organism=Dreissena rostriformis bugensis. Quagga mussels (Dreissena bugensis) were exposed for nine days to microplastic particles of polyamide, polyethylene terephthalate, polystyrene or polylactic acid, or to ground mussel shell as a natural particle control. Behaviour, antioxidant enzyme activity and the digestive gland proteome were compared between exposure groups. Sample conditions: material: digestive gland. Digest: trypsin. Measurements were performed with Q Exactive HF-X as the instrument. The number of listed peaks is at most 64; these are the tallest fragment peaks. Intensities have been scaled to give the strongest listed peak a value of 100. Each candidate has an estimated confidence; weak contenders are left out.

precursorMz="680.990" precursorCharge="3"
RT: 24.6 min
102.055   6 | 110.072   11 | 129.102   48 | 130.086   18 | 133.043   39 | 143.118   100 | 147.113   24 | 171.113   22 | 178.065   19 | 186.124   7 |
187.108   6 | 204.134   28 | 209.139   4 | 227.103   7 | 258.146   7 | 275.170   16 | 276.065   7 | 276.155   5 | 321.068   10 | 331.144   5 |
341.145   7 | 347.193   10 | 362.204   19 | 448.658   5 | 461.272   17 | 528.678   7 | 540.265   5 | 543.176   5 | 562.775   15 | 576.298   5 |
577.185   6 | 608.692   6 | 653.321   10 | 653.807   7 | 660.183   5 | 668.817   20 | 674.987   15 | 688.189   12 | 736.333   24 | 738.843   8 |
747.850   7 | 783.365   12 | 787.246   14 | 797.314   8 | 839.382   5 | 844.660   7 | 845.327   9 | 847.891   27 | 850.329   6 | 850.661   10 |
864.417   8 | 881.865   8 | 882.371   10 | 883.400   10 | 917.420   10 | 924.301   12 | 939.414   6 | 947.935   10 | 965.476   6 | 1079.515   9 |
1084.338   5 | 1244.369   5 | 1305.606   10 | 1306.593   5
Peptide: QRPREEQAEPDGTAEAEK (90%)
Chemical formula: C82H133N27O34; Theoretical neutral mass: 2039.9508 Da; Explained intensity: 32%; Bond coverage: 7 of 17; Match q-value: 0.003
Ion assignments:
102.055   6 [E immonium] | 110.072   11 [none] | 129.102   48 [y1-H2O] | 130.086   18 [y1-NH3] | 133.043   39 [none] | 143.118   100 [none] | 147.113   24 [y1] | 171.113   22 [none] | 178.065   19 [none] | 186.124   7 [none] |
187.108   6 [none] | 204.134   28 [none] | 209.139   4 [none] | 227.103   7 [none] | 258.146   7 [y2-H2O] | 275.170   16 [none] | 276.065   7 [none] | 276.155   5 [y2] | 321.068   10 [none] | 331.144   5 [none] |
341.145   7 [none] | 347.193   10 [y3] | 362.204   19 [none] | 448.658   5 [none] | 461.272   17 [none] | 528.678   7 [none] | 540.265   5 [none] | 543.176   5 [none] | 562.775   15 [b9++] | 576.298   5 [none] |
577.185   6 [none] | 608.692   6 [none] | 653.321   10 [none] | 653.807   7 [none] | 660.183   5 [none] | 668.817   20 [b11++] | 674.987   15 [precursor-H2O+++] | 688.189   12 [none] | 736.333   24 [none] | 738.843   8 [b13-H2O++] |
747.850   7 [b13++] | 783.365   12 [b14++] | 787.246   14 [none] | 797.314   8 [none] | 839.382   5 [b15-NH3++] | 844.660   7 [none] | 845.327   9 [none] | 847.891   27 [b15++] | 850.329   6 [none] | 850.661   10 [none] |
864.417   8 [none] | 881.865   8 [none] | 882.371   10 [none] | 883.400   10 [b16++] | 917.420   10 [y9] | 924.301   12 [none] | 939.414   6 [b17-NH3++] | 947.935   10 [b17++] | 965.476   6 [none] | 1079.515   9 [none] |
1084.338   5 [none] | 1244.369   5 [none] | 1305.606   10 [none] | 1306.593   5 [none]
Probably mixed in: AVC(+57.02)C(+57.02)DDHVHC(+57.02)C(+57.02)PENTKC(+57.02)DVSAGK (4+), giving b2 171.113, y2 204.134, y3 275.170, b3 331.144, y4 362.204, y5 461.272, y6 576.298, y7 736.333, y9 965.476, y10 1079.515, y12 1305.606